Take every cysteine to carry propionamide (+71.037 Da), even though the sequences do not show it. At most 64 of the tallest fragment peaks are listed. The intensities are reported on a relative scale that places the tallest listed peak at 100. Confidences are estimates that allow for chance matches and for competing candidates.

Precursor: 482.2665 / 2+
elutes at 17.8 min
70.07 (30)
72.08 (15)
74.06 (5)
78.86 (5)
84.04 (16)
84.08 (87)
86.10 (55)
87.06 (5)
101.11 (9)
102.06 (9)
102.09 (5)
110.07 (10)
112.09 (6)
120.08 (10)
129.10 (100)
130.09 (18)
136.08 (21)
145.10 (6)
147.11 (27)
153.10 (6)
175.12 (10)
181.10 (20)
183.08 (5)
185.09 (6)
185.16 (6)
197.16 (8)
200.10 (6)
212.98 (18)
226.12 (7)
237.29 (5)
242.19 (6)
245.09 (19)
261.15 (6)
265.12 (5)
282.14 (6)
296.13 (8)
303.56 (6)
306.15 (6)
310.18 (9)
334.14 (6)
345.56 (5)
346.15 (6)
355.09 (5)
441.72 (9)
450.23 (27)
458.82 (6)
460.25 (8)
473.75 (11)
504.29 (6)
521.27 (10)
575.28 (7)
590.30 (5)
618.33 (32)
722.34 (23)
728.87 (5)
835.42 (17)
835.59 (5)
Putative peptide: KLFDQANK
Certainty: 99%
Could also be: none in contention
Error: -0.1 ppm
Share of listed intensity explained: 51%
Cleavages seen: 6 of 7
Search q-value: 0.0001
Protein match: Tight junction protein 2 (TJP2, A0A3Q1NJS7)
Residues: 822-829
Protein's organism: Bos taurus
Observed mass: 962.518 Da
Stretches of unproven order: Q5-A6
Peaks accounted for:
84.04: imm(Q-NH3)
84.08: imm(K-NH3)
86.10: imm(L/I)
87.06: imm(N)
101.11: a1
120.08: imm(F)
129.10: y1-H2O
130.09: y1-NH3
147.11: y1
242.19: b2
261.15: y2
460.25: y4
473.75: precursor-NH3^2
504.29: b4
575.28: y5
722.34: y6
835.42: y7

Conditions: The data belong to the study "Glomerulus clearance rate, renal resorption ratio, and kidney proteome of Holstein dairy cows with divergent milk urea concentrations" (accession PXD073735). The sample originates from Bos taurus. Recorded for this sample: strain: German Holstein; material: kidney cortex and medulla; medium: total mixed ration, 15% crude protein. The sample was digested using trypsin. The mass spectrometer used for acquisition was Q Exactive HF.